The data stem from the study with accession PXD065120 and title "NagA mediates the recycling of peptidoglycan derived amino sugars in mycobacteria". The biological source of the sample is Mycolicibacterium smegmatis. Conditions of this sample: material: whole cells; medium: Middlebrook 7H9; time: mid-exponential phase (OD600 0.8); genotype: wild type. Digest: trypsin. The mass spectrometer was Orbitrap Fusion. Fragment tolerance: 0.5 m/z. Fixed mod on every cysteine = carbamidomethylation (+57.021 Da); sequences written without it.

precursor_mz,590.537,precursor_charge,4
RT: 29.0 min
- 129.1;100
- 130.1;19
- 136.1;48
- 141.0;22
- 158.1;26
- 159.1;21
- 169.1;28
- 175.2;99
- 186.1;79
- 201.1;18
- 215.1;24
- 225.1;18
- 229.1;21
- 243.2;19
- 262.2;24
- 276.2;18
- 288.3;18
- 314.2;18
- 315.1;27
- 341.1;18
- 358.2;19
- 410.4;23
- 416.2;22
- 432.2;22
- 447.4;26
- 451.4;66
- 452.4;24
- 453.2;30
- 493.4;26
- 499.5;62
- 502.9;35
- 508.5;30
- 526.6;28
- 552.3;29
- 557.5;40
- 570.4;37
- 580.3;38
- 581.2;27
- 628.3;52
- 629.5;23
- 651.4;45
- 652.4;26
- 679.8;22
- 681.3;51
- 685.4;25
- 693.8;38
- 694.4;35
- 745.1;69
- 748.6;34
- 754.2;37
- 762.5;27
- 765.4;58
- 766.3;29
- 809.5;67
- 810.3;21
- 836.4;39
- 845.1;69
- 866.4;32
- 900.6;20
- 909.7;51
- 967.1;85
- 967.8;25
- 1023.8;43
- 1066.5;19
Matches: {"KGQLDEAETEREHANAEYLR": "very strong"}
Elemental formula: C98H155N31O37
Calculated mass: 2358.1200 Da
Bonds covered: 16 of 19
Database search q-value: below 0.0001
Organism: Mycolicibacterium smegmatis
Stretches of unproven order: K1-G2, E10-E12
Peak labels: {"imm Y": 136.1, "b2-NH3+": 169.1, "y1+": 175.2, "b2+": 186.1, "y2+": 288.3, "b3+": 314.2, "y3+": 451.4, "y3+ 13C": 452.4, "b15+++": 570.4, "y4+": 580.3, "y5+": 651.4, "b12++": 693.8, "y11++": 694.4, "y12++": 745.1, "b13++": 762.5, "y6+": 765.4, "y6+ 13C": 766.3, "y13++": 809.5, "y7+": 836.4, "y14++": 845.1, "y15-H2O++": 900.6, "y15++": 909.7, "y16++": 967.1, "y17++": 1023.8}